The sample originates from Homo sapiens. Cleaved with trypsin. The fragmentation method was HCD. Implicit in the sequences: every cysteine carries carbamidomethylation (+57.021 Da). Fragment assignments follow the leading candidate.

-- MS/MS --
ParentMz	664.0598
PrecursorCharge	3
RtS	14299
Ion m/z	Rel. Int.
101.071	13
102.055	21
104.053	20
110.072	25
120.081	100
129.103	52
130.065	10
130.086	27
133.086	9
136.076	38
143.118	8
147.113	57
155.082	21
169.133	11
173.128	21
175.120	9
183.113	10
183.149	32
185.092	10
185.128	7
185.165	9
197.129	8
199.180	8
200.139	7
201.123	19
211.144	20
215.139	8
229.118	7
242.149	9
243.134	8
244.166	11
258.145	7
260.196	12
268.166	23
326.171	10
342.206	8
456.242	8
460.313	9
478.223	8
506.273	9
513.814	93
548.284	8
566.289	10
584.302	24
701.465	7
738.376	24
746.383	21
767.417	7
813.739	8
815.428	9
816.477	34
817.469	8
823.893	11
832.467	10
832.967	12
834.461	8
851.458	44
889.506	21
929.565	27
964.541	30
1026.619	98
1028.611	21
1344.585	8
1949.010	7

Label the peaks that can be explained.
147.113 = y1 | 260.196 = y2 | 460.313 = y4 | 701.465 = y6 | 816.477 = y7 | 929.565 = y8 | 1026.619 = y9 | 513.814 = y9²⁺ | 456.242 = b5 | 584.302 = b7 | 738.376 = b9 | 851.458 = b10 | 964.541 = b11 | 129.103 = y1-H2O | 130.086 = y1-NH3 | 185.092 = b2-H2O | 566.289 = b7-H2O | 155.082 = GP internal | 169.133 = PV-CO internal | 173.128 = LS-CO internal | 183.113 = LS-H2O internal | 183.149 = LP-CO internal | 197.129 = PV internal | 201.123 = LS internal | 211.144 = LP internal | 229.118 = LD internal | 242.149 = QL internal | 268.166 = PGL internal | 326.171 = PLD internal | 101.071 = Q immonium

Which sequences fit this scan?
TTGPVGAPGLLPLDQLSLIK, very strong, 99%